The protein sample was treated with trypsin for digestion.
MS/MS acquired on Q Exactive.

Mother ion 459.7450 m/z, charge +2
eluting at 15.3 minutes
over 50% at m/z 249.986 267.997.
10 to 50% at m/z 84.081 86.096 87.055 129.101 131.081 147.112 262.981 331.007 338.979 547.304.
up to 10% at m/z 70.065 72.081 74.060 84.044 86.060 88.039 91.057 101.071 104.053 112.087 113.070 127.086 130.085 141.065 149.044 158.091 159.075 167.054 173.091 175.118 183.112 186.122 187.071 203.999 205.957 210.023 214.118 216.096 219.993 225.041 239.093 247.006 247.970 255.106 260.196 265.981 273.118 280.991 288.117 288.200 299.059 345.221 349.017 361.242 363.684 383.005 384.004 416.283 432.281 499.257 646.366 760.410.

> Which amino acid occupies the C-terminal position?
Lysine, written K.

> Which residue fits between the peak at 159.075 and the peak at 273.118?
Observed difference: 114.043. Matching residue: asparagine (N). Residue mass: 114.043.

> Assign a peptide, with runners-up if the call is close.
GTNVDATLK - 0.99

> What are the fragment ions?
y1 = 147.11; y2 = 260.20; y3 = 361.24; y4 = 432.28; y5 = 547.30; y6 = 646.37; y7 = 760.41; b2 = 159.08; b3 = 273.12; y1-H2O = 129.10; y1-NH3 = 130.09; b2-H2O = 141.07; b3-H2O = 255.11; a2 = 131.08; Imm-V = 72.08; Imm-T = 74.06; Imm-K-NH3 = 84.08; Imm-L/I = 86.10; Imm-N = 87.06; Imm-D = 88.04

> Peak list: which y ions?
y1, y2, y3, y4, y5, y6 and y7.

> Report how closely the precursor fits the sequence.
The computed m/z is 459.7482; the error is therefore -6.9 ppm.

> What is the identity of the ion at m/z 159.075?
m/z 159.075: b2, the first 2 residues (GT), charge 1+.